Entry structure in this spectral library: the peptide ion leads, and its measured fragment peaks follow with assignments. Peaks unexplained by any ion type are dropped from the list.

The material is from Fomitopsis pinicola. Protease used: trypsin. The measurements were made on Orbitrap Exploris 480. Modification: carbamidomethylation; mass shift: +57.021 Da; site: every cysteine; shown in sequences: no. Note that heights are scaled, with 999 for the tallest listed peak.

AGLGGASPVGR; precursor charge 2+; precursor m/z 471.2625
129.0663	53	b2+
129.1023	405	internal VG-CO
143.1180	122	internal GL-CO
157.0964	52	internal VG
158.0925	26	y1-NH3+
171.1128	107	internal GL
175.1192	104	y1+
186.0881	45	internal GGA
197.1289	48	internal PV
228.1357	50	internal GLG
232.1406	30	y2+
242.1502	39	b3+
254.1505	57	internal PVG
271.1767	44	a4+
299.1717	33	b4+
411.2363	41	y4-NH3+
428.2616	209	y4+
462.2576	51	prec-H2O++
515.2929	234	y5+
586.3313	114	y6+
643.3519	285	y7+
700.3738	999	y8+
813.4594	36	y9+
870.4784	38	y10+
Chance of being right: 99%